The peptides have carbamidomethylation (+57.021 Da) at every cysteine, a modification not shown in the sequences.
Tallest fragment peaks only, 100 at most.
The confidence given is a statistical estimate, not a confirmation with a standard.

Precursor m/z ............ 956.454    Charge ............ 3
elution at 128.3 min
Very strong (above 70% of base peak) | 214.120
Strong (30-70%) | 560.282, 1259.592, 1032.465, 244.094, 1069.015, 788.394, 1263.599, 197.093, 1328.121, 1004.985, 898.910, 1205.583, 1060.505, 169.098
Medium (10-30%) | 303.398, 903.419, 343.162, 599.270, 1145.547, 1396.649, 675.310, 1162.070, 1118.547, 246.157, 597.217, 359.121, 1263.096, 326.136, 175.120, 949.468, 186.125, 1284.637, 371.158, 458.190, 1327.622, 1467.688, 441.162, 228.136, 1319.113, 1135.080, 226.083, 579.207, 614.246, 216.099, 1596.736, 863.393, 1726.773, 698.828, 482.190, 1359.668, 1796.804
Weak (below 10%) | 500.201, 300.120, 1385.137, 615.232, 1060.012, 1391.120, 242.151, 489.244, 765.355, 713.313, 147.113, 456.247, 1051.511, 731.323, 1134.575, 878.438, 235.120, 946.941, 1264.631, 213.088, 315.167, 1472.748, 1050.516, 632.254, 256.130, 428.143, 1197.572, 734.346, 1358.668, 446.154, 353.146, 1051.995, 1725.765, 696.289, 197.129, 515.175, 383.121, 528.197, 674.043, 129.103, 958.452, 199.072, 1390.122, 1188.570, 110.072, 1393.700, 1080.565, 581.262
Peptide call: VNEDSSVQVLAEEAHNIEDIDANEAR
Match probability: 99%
Elemental formula: C117H187N35O49 | Calculated monoisotopic mass: 2866.3217 Da | Intensity explained: 72% | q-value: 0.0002 | Source protein: ATP synthase F(1) complex subunit delta, mitochondrial (ATPsyndelta, Q9W2X6) | Peptide ends: one end was not made by the enzyme | Order taken from the database: V1-N2, N23-E24
Labelled peaks: y1 +R at 175.120, y2 +A at 246.157, y4 +NE at 489.244, y5 +A at 560.282, y6 +D at 675.310, y7 +I at 788.394, y8 +D at 903.419, y9 +E at 1032.465, y10 +I at 1145.547, y11 +N at 1259.592, y12 +H at 1396.649, y12 2+ at 698.828, y13 +A at 1467.688, y13 2+ at 734.346, y14 +E at 1596.736, y15 +E at 1725.765, y15 2+ at 863.393, y16 +A at 1796.804, y16 2+ at 898.910, y18 2+ +VL at 1004.985, y19 2+ +Q at 1069.015, y20 2+ +V at 1118.547, y21 2+ +S at 1162.070, y22 2+ +S at 1205.583, y23 2+ +D at 1263.096, y24 2+ +E at 1327.622, b2 +VN at 214.120, b3 +E at 343.162, b4 +D at 458.190, b6 +SS at 632.254, b7 +V at 731.323, b9 +QV at 958.452, y17-NH3 2+ at 946.941, y19-H2O 2+ at 1060.012, y19-NH3 2+ at 1060.505, y24-NH3 2+ at 1319.113, b2-NH3 at 197.093, b3-NH3 at 326.136, b4-NH3 at 441.162, b5-NH3 at 528.197, b6-H2O at 614.246, b6-NH3 at 615.232, b7-H2O at 713.313, a2 at 186.125, a3 at 315.167, int NE-CO at 216.099, int NE-H2O at 226.083, int VQ at 228.136, int NE at 244.094, int NED at 359.121, int NEDS at 446.154, H immonium at 110.072, y23 2+ iso1 at 1263.599, y24 2+ iso1 at 1328.121, y15 iso1 at 1726.773

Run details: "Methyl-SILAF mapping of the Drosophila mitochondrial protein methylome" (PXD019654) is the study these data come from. Organism: Drosophila melanogaster. Proteins were digested with trypsin. Fragmentation was carried out by HCD.